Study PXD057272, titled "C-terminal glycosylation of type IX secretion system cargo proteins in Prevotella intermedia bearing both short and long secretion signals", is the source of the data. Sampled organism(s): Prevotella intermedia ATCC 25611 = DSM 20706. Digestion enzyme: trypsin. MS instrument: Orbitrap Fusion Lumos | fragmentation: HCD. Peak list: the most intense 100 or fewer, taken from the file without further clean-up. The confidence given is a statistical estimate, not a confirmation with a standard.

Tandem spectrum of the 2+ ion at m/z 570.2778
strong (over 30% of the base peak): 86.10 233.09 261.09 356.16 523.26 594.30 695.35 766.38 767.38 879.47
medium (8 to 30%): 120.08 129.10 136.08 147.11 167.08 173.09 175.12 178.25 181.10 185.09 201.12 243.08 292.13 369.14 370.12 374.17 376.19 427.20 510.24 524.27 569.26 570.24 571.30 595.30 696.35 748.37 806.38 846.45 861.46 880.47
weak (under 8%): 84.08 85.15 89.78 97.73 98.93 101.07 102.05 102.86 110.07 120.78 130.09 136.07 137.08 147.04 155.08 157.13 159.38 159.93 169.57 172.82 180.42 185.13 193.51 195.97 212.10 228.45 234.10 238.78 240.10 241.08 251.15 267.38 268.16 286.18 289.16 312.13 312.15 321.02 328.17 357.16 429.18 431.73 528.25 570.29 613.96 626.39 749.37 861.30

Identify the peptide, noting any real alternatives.
- EMLATAFSNR (confidence 0.99)

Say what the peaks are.
Imm-L/I at 86.10 | a1 at 102.05 | Imm-F at 120.08 | internal AT-H2O at 155.08 | internal LA-CO at 157.13 | internal AT at 173.09 | y1 at 175.12 | internal LA at 185.13 | a2 at 233.09 | a2 13C at 234.10 | b2-H2O at 243.08 | b2 at 261.09 | internal LAT-H2O at 268.16 | internal LAT at 286.18 | y2 at 289.16 | b3-H2O at 356.16 | b3-H2O 13C at 357.16 | b3 at 374.17 | y3 at 376.19 | b4-H2O at 427.20 | y4 at 523.26 | y4 13C at 524.27 | b5-H2O at 528.25 | y5 at 594.30 | y5 13C at 595.30 | y6 at 695.35 | y6 13C at 696.35 | y7-H2O at 748.37 | y7-H2O 13C at 749.37 | y7 at 766.38 | y7 13C at 767.38 | y8-H2O at 861.46 | y8 at 879.47 | y8 13C at 880.47

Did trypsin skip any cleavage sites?
None.

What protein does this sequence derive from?
Peptidase (CTM50_07805, A0A246EVP6), residues 511 to 520 (not unique: other genes encoding it, 10).

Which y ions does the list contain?
y1, y2, y3, y4, y5, y6, y7 and y8.

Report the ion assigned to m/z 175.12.
That's y1 at m/z 175.12, in other words the last residue (R), charge 1+.